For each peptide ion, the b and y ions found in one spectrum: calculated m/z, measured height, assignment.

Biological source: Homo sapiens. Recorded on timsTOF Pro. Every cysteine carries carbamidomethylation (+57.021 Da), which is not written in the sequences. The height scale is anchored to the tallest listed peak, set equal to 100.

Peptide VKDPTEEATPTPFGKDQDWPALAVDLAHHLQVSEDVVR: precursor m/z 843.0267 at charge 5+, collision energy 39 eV
-----
mz 343.198, int 85, assignment b3
mz 373.256, int 92, assignment y3
mz 400.195, int 63, assignment b7++
mz 486.238, int 51, assignment b9++
mz 488.283, int 36, assignment y4
mz 534.764, int 47, assignment b10++
mz 541.298, int 17, assignment b5
mz 585.288, int 46, assignment b11++
mz 591.317, int 31, assignment y10++
mz 617.325, int 32, assignment y5
mz 633.814, int 37, assignment b12++
mz 659.847, int 37, assignment y11++
mz 670.341, int 46, assignment b6
mz 695.365, int 44, assignment y12++
mz 704.357, int 44, assignment y6
mz 707.348, int 40, assignment b13++
mz 751.907, int 46, assignment y13++
mz 799.383, int 31, assignment b7
mz 799.907, int 30, assignment b15++
mz 803.426, int 27, assignment y7
mz 809.421, int 54, assignment y14++
mz 858.955, int 69, assignment y15++
mz 870.420, int 54, assignment b8
mz 894.474, int 77, assignment y16++
mz 931.484, int 18, assignment y8
mz 951.016, int 74, assignment y17++
mz 971.468, int 85, assignment b9
mz 978.963, int 100, assignment b18++
mz 986.534, int 32, assignment y18++
mz 1035.061, int 31, assignment y19++
mz 1044.568, int 8, assignment y9
mz 1068.521, int 41, assignment b10
mz 1072.003, int 28, assignment b19++
mz 1128.100, int 26, assignment y20++
mz 1156.047, int 71, assignment b21++
mz 1169.568, int 19, assignment b11
mz 1181.627, int 29, assignment y10
mz 1185.614, int 45, assignment y21++
mz 1248.108, int 35, assignment b23++
mz 1307.156, int 50, assignment y23++
mz 1371.204, int 8, assignment y24++
-----

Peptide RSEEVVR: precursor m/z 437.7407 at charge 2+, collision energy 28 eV
-----
mz 244.140, int 23, assignment b2
mz 274.187, int 50, assignment y2
mz 373.183, int 37, assignment b3
mz 373.256, int 59, assignment y3
mz 502.226, int 98, assignment b4
mz 502.298, int 20, assignment y4
mz 601.294, int 76, assignment b5
mz 631.341, int 35, assignment y5
mz 700.362, int 75, assignment b6
mz 718.373, int 100, assignment y6
-----

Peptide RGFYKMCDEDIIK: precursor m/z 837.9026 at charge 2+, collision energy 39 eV
-----
mz 260.197, int 100, assignment y2
mz 373.281, int 45, assignment y3
mz 488.308, int 92, assignment y4
mz 732.377, int 51, assignment y6
mz 1187.497, int 77, assignment b9
mz 1302.524, int 21, assignment b10
mz 1415.608, int 98, assignment b11
-----

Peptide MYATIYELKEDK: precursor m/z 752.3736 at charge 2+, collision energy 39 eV
-----
mz 262.140, int 54, assignment y2
mz 295.111, int 90, assignment b2
mz 366.148, int 70, assignment b3
mz 391.182, int 61, assignment y3
mz 467.196, int 48, assignment b4
mz 519.277, int 43, assignment y4
mz 580.280, int 63, assignment b5
mz 632.361, int 100, assignment y5
mz 761.404, int 75, assignment y6
mz 872.386, int 10, assignment b7
mz 924.467, int 95, assignment y7
mz 1037.551, int 64, assignment y8
mz 1113.565, int 21, assignment b9
mz 1138.599, int 48, assignment y9
mz 1209.636, int 39, assignment y10
mz 1242.608, int 64, assignment b10
-----